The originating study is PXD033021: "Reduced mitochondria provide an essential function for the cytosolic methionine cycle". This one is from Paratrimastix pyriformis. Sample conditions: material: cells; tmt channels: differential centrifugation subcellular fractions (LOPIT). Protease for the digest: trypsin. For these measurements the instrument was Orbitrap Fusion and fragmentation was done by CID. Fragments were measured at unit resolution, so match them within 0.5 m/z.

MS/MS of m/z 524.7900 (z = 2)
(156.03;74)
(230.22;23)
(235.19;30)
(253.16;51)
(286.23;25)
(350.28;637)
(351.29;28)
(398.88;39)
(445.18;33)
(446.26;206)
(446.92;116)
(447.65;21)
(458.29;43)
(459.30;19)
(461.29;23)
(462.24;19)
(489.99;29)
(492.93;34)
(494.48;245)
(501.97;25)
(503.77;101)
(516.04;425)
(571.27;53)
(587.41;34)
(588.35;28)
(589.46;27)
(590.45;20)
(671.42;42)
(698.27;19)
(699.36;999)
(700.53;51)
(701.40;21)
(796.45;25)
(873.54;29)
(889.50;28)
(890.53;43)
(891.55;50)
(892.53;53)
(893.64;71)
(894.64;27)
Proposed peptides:
1. (tmt)-NNLQPPH (confidence 98%)
Modified residues: a TMT 6/10/11-plex tag on the N-terminus | Chemical formula: C43[13C]4H74N13[15N]O13 | Precursor error: -0.9 ppm | Share of listed intensity explained: 67% | Bonds covered: 5 of 6 | From protein: Phosphoglucomutase (PAPYR_2084, A0ABQ8UQT0) | Species: Paratrimastix pyriformis | Precursor neutral mass: 1047.565 Da
Fragment assignments: y1 (156.03); y2-H2O (235.19); y2 (253.16); y3 (350.28); y3 M+1 (351.29); b2 (458.29); y4-NH3 (461.29); precursor-H2O++ (516.04); b3 (571.27); a4 (671.42); b4 (699.36); b4 M+1 (700.53); b5 (796.45); b6 (893.64); b6 M+1 (894.64)